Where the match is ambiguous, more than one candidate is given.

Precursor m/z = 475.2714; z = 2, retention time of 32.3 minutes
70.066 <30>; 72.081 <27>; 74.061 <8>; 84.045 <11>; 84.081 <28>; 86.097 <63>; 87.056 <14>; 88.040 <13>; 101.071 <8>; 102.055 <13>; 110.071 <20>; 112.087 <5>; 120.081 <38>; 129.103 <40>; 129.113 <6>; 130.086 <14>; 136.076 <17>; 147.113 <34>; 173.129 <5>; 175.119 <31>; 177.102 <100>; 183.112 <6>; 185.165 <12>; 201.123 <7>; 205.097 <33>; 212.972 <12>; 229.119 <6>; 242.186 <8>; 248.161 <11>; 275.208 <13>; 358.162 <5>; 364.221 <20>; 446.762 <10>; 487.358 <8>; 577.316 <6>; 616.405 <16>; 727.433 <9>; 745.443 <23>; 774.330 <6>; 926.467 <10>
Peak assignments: 147.11 -> y1 +K, 275.21 -> y2 +K, 487.36 -> y4 +VI, 616.41 -> y5 +E, 745.44 -> y6 +E, 446.76 -> y7(2+) +F, 205.10 -> b2 +GF, 129.10 -> y1-H2O, 130.09 -> y1-NH3, 727.43 -> y6-H2O, 364.22 -> y6-H2O(2+), 177.10 -> a2, 201.12 -> internal EV-CO, 229.12 -> internal EV, 242.19 -> internal IK, 358.16 -> internal EEV, 72.08 -> imm V, 84.05 -> imm E-H2O, 84.08 -> imm K-NH3, 86.10 -> imm L/I, 102.06 -> imm E, 120.08 -> imm F
Hits:
- GFEEVIKK: confident
Modified residues: none
Molecular formula: C44H72N10O13
Monoisotopic mass: 948.5280 Da
Precursor error: +0.2 ppm
Cleavages seen: 6 of 7
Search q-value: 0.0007
Protein match: Mitochondrial import receptor subunit TOM70 (TOMM70, Q08E34)
Species: Bos taurus
Observed mass: 948.528 Da
Residues the ladder does not order: V5-I6

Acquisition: The sample analysed here came from Bos taurus. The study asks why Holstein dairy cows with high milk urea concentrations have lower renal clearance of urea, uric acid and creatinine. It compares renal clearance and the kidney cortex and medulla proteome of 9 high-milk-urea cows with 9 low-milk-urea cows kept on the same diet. Recorded for this sample: strain: German Holstein; material: kidney cortex and medulla; medium: total mixed ration, 15% crude protein. The protein sample was treated with trypsin for digestion. Spectra were acquired on Q Exactive HF.